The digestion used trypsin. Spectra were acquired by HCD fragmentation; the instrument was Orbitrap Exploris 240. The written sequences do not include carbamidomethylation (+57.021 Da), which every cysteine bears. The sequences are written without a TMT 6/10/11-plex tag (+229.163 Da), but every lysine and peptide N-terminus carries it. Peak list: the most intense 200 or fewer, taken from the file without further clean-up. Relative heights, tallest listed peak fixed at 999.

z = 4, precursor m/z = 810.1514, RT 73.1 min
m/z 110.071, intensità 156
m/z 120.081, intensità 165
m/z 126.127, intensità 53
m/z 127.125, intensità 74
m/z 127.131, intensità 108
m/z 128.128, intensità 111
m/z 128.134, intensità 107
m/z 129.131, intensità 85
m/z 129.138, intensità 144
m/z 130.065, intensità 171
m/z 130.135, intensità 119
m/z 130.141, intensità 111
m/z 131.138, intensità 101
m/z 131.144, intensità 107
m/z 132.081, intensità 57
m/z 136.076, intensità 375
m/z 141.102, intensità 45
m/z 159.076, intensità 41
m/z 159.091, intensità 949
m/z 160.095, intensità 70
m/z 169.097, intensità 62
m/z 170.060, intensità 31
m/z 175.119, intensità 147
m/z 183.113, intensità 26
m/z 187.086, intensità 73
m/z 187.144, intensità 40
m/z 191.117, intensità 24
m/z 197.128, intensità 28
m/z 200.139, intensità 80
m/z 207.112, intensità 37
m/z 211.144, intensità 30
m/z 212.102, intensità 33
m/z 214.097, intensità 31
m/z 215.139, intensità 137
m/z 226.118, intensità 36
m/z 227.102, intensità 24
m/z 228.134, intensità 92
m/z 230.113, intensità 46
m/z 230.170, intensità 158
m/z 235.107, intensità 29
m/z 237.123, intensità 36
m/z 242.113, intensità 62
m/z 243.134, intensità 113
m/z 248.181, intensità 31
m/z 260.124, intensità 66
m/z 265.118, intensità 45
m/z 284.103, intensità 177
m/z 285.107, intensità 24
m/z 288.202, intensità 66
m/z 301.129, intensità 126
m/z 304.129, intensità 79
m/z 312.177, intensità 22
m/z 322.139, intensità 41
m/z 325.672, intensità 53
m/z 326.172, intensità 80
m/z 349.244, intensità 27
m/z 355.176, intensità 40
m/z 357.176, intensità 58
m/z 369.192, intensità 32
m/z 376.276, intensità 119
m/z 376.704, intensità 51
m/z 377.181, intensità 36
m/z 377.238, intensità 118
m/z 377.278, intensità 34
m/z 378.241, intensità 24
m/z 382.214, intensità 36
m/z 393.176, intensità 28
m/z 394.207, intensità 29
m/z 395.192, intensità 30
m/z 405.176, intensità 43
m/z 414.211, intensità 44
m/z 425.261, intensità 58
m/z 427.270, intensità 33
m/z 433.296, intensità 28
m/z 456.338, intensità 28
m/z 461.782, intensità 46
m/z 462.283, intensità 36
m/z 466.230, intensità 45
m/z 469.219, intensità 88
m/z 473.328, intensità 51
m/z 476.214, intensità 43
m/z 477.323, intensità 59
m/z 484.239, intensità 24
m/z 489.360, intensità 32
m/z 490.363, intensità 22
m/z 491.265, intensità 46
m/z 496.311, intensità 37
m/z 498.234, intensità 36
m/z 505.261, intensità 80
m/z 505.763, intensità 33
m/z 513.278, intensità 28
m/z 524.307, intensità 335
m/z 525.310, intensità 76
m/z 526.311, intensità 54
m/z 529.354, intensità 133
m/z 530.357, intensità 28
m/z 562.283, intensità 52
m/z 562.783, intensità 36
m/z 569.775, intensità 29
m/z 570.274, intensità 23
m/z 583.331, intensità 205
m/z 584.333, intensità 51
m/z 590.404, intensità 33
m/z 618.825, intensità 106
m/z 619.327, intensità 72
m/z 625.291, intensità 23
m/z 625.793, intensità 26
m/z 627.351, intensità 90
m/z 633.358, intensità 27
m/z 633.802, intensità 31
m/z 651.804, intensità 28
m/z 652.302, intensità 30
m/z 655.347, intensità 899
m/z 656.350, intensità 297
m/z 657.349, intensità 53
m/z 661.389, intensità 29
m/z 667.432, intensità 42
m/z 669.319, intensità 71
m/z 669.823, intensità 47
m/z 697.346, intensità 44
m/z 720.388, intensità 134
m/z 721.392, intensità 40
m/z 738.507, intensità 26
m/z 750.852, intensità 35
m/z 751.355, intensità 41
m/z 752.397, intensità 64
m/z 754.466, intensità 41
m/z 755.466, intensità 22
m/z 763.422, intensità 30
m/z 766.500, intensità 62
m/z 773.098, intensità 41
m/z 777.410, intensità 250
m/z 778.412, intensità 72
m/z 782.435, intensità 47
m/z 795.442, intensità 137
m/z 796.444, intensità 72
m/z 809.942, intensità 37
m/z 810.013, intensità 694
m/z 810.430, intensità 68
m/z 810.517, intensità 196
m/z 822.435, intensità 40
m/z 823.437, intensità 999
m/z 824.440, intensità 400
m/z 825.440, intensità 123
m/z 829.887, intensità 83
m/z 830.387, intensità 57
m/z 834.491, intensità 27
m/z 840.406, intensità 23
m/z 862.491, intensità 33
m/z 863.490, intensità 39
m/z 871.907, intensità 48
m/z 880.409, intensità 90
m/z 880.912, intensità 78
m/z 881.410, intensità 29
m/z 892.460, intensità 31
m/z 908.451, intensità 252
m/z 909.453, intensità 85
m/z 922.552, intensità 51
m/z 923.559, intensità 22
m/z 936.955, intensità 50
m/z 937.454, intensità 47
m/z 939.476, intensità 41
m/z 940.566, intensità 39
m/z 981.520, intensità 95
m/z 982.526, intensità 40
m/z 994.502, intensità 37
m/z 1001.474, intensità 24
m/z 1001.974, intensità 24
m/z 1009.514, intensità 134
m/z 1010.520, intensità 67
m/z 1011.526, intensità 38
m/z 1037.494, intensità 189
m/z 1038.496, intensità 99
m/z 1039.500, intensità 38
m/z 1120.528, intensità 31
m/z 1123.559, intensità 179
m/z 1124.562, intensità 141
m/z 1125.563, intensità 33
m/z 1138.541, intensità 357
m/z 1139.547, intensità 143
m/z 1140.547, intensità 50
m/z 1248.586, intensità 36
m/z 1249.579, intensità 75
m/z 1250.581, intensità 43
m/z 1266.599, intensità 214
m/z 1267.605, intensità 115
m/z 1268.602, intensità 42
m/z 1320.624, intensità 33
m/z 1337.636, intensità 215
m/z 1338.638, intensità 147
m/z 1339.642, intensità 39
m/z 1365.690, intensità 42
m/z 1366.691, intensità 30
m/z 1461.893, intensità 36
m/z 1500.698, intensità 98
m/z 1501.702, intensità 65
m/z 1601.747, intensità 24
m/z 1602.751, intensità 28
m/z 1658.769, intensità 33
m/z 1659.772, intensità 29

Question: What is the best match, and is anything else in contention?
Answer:
#1 FFMPAWNLEITGTYAQTEMGHGTHLR | 99%

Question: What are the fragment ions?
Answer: y1+ 175.119, y2+ 288.202, y3+ 425.261, y5+ 583.331, y6+ 720.388, y7+ 777.410, y8+ 908.451, y9+ 1037.494, y10+ 1138.541, y10++ 569.775, y11+ 1266.599, y11++ 633.802, y12+ 1337.636, y12++ 669.319, y13+ 1500.698, y13++ 750.852, y14+ 1601.747, y15+ 1658.769, y15++ 829.887, y16++ 880.409, y17++ 936.955, y18++ 1001.474, b1+ 377.238, b2+ 524.307, b3+ 655.347, b4+ 752.397, b5+ 823.437, b6+ 1009.514, b7+ 1123.559, b9+ 1365.690, y10-H2O+ 1120.528, y11-H2O+ 1248.586, y11-NH3+ 1249.579, y11-NH3++ 625.291, a1+ 349.244, a2+ 496.311, a3+ 627.351, a5+ 795.442, a6+ 981.520, int. PA-CO 141.102, int. TG 159.076, int. PA 169.097, int. IT-CO 187.144, int. IT-H2O 197.128, int. NL-CO 200.139, int. YA-CO 207.112, int. QT-H2O 212.102, int. IT 215.139, int. NL 228.134, int. QT 230.113, int. YA 235.107, int. TY-CO 237.123, int. TGT-H2O 242.113, int. LE 243.134, int. TGT 260.124, int. TY 265.118, int. WN 301.129, int. GTY-H2O 304.129, int. GTY 322.139, int. PAW 355.176, int. NLE 357.176, int. GTYA 393.176, int. WNL 414.211, int. PAWN 469.219, Imm-H 110.071, Imm-F 120.081, Imm-Y 136.076, Imm-W 159.091, intact tag 230.170, reporter ion 126.127, reporter ion 127.125, reporter ion 127.131, reporter ion 128.128, reporter ion 128.134, reporter ion 129.131, reporter ion 129.138, reporter ion 130.135, reporter ion 130.141, reporter ion 131.138, reporter ion 131.144, Imm-W isotope 160.095, b1+ isotope 378.241, b2+ isotope 525.310, b2+ 2nd isotope 526.311, y10++ isotope 570.274, y5+ isotope 584.333, y11-NH3++ isotope 625.793, b3+ isotope 656.350, b3+ 2nd isotope 657.349, y12++ isotope 669.823, y6+ isotope 721.392, y13++ isotope 751.355, y7+ isotope 778.412, a5+ isotope 796.444, b5+ isotope 824.440, b5+ 2nd isotope 825.440, y15++ isotope 830.387, y16++ isotope 880.912, y16++ 2nd isotope 881.410, y8+ isotope 909.453, y17++ isotope 937.454, a6+ isotope 982.526, y18++ isotope 1001.974, b6+ isotope 1010.520, b6+ 2nd isotope 1011.526, y9+ isotope 1038.496, y9+ 2nd isotope 1039.500, b7+ isotope 1124.562, b7+ 2nd isotope 1125.563, y10+ isotope 1139.547, y10+ 2nd isotope 1140.547, y11-NH3+ isotope 1250.581, y11+ isotope 1267.605, y11+ 2nd isotope 1268.602, y12+ isotope 1338.638, y12+ 2nd isotope 1339.642, b9+ isotope 1366.691, y13+ isotope 1501.702, y14+ isotope 1602.751, y15+ isotope 1659.772

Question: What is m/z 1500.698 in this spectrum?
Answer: That's y13+ at m/z 1500.698, in other words the last 13 residues (YAQTEMGHGTHLR), charge 1+.

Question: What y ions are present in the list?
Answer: y1, y2, y3, y5, y6, y7, y8, y9, y10, y11, y12, y13, y14, y15, y16, y17 and y18.